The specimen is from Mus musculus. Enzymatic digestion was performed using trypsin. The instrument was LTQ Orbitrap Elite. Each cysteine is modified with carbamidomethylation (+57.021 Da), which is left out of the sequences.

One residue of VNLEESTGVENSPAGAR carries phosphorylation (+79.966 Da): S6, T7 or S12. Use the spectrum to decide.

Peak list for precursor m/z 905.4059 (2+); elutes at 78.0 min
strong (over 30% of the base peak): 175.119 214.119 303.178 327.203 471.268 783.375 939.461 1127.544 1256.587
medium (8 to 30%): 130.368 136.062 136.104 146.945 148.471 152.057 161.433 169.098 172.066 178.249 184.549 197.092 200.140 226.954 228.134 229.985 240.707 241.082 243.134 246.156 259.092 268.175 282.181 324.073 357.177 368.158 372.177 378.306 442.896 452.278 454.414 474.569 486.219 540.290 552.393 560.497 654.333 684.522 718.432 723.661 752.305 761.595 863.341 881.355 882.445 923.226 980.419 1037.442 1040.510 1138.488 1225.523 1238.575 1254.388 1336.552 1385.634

The assignment to S12 agrees with y8 at 881.355, y9 at 980.419 and y10 at 1037.442, while the assignment to T7 does not. The modification must be on S12, not on S6, to fit y8 at 881.355, y9 at 980.419 and y10 at 1037.442. Assigned site S12: VNLEESTGVENS(+79.97)PAGAR.

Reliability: near certain
Peak labels:
214.119 b2
471.268 y5
1127.544 y12-H3PO4
939.461 y10-H3PO4
783.375 y8-H3PO4
1256.587 y13-H3PO4
303.178 y3
175.119 y1
327.203 b3
654.333 y7-H3PO4
1138.488 y11
1225.523 y12
1037.442 y10
863.341 y8-H2O
1040.510 y11-H3PO4
228.134 int(NL)
372.177 int(LEE)
486.219 int(NLEE)
1385.634 y14-H3PO4
200.140 int(NL-CO)
540.290 y6-H3PO4
169.098 int(PA)
357.177 int(NLE)
243.134 int(LE)
881.355 y8
1336.552 y13-H2O
259.092 int(EE)
980.419 y9
882.445 y9-H3PO4
197.092 b2-NH3
752.305 y7
246.156 y2
241.082 int(EE-H2O)